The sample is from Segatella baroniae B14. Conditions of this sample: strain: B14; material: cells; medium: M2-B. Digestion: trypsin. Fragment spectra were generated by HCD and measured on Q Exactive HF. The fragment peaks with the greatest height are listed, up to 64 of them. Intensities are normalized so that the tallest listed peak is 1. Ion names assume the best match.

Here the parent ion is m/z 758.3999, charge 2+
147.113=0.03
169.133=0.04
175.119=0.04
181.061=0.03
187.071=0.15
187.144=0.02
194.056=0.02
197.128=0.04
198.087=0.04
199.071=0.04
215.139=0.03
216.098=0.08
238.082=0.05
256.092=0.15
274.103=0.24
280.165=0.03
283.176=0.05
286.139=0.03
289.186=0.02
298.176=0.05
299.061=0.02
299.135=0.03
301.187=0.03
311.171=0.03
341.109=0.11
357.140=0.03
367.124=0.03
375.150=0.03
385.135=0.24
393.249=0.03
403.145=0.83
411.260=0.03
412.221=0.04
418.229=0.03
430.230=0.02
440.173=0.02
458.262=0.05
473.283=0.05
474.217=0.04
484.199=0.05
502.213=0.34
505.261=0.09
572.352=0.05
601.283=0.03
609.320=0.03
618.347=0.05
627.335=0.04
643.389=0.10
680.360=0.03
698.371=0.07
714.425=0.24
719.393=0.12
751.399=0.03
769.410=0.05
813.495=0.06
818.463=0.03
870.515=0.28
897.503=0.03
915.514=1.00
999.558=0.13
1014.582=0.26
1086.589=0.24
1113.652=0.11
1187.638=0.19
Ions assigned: 915.51 is y9 | 403.15 is b4 | 502.21 is b5 | 1014.58 is y10 | 274.10 is b3 | 385.14 is b4-18 | 187.07 is int(GE) | 256.09 is b3-18 | 719.39 is y7 | 1113.65 is y11 | 505.26 is y5 | 298.18 is int(PVT) | 458.26 is y9^2+ | 484.20 is b5-18 | 618.35 is y6 | 169.13 is int(VP-28) | 197.13 is int(VP) | 199.07 is b2-18 | 474.22 is a5 | 627.34 is int(PVTLSE) | 897.50 is y9-18 | 280.17 is int(PVT-18) | 411.26 is int(PVTL) | 375.15 is a4 | 286.14 is int(GEV) | 818.46 is y8 | 215.14 is int(TL) | 418.23 is y4 | 147.11 is y1 | 601.28 is b6 | 187.14 is int(TL-28) | 289.19 is y3
Proposed peptide: (fo)-TSGEVVPVTLSEAAK
Match confidence: 0.70
Alternative assignments: TS(fo)GEVVPVTLSEAAK (confidence 0.15); T(fo)SGEVVPVTLSEAAK (confidence 0.05)
The peaks do not settle the modification site.
Precursor neutral mass: 1514.785 Da